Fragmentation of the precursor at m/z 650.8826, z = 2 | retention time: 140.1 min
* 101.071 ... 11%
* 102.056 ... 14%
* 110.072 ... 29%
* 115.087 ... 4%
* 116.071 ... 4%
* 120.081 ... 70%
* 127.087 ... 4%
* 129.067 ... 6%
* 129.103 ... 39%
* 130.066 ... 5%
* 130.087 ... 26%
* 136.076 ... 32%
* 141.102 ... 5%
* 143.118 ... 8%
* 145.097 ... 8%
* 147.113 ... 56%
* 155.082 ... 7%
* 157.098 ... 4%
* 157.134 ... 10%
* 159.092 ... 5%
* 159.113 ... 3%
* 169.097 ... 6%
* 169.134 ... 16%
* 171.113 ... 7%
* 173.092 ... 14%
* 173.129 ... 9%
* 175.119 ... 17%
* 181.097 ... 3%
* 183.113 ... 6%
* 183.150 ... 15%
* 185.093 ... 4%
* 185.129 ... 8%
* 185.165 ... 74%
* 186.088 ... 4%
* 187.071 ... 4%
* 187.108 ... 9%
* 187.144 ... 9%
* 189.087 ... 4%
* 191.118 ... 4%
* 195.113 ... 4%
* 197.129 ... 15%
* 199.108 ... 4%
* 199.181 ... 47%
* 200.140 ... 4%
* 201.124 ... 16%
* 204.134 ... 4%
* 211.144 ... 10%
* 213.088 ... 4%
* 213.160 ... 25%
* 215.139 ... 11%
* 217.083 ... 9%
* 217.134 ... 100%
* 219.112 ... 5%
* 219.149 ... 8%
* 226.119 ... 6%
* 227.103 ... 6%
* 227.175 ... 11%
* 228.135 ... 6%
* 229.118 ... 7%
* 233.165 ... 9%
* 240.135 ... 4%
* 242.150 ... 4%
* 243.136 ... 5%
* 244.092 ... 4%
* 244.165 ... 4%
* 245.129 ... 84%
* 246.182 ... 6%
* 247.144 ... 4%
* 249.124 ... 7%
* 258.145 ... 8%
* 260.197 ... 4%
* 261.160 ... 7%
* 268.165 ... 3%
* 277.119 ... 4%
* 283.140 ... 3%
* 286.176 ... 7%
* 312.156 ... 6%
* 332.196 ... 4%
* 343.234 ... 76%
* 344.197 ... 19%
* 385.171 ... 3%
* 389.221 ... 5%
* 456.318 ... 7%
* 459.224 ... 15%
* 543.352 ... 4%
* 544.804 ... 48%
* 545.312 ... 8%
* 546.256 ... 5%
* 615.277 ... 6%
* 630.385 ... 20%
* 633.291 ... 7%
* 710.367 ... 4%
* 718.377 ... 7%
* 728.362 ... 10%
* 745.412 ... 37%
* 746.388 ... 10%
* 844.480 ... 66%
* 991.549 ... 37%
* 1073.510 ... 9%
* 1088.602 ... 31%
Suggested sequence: VLPFVDSSLPVK [99%]
PTMs: none | Precursor mass error: +5.2 ppm | Bonds covered: 10 of 11 | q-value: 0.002 | Protein's organism: Caenorhabditis elegans | Neutral mass: 1299.751 Da | Order not fixed by the main ion series: V1-L2
Peaks accounted for: 343.234 (y3+) | 185.165 (a2+) | 120.081 (imm(F)) | 844.480 (y8+) | 147.113 (y1+) | 544.804 (y10++) | 129.103 (y1-H2O+) | 745.412 (y7+) | 991.549 (y9+) | 1088.602 (y10+) | 130.087 (y1-NH3+) | 213.160 (b2+) | 630.385 (y6+) | 344.197 (int PFV) | 459.224 (int PFVD) | 633.291 (int PFVDSS) | 456.318 (y4+) | 246.182 (y2+) | 546.256 (int PFVDS) | 543.352 (y5+)

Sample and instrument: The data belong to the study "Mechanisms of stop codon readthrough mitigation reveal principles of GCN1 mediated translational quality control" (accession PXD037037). The study covers Caenorhabditis elegans and Homo sapiens. Cleaved with trypsin. Which instrument and fragmentation? Q Exactive HF and HCD.